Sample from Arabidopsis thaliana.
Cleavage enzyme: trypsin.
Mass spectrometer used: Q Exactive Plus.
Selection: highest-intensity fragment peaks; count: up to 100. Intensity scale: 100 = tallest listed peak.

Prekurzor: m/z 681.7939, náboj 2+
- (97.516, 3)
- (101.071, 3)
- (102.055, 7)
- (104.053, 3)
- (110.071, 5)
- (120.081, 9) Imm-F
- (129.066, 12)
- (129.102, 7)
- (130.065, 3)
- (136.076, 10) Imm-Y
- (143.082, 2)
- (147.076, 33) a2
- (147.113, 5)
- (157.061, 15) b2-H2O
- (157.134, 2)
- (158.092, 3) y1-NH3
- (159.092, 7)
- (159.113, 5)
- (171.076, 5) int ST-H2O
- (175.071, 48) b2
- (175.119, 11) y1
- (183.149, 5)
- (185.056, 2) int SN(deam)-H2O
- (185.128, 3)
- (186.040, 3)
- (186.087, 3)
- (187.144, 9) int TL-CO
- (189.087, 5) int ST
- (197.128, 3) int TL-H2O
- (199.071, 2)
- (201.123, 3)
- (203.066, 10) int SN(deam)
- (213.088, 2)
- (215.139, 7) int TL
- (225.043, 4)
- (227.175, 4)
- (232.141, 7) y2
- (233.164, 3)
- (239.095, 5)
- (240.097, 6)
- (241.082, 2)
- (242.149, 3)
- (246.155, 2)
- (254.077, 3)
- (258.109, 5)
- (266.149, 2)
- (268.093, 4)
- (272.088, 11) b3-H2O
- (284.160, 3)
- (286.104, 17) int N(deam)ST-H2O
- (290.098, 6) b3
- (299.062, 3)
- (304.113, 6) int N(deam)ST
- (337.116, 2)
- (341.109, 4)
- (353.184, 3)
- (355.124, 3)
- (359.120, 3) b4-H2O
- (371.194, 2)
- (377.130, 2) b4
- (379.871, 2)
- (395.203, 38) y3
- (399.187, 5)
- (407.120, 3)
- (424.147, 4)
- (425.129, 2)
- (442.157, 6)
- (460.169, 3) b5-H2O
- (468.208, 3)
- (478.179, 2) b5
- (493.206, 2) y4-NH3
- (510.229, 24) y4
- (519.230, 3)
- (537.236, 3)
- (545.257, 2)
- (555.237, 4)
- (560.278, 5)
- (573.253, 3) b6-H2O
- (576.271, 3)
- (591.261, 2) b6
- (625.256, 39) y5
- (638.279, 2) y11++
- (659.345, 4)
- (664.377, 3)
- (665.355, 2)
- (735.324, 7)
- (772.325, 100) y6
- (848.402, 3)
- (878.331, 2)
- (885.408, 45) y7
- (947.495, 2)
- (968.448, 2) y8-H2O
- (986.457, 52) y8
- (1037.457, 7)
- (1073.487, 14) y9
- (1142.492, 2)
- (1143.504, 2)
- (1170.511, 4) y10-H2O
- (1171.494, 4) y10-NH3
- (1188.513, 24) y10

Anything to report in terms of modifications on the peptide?
Yes, the peptide carries deamidation on N3.

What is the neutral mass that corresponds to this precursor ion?
1361.573 Da, where the mass equals 2 times (m/z − 1.00728).

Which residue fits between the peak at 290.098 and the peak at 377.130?
The gap is 87.032, which matches serine (S), residue mass 87.032.

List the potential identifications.
SSN(deam)STLFDDYGR, probability 99%

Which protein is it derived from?
Protein FREE1 (FREE1, Q9ASS2), residues 265 to 276 (other genes whose proteins hold it: 3).

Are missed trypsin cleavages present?
None were missed.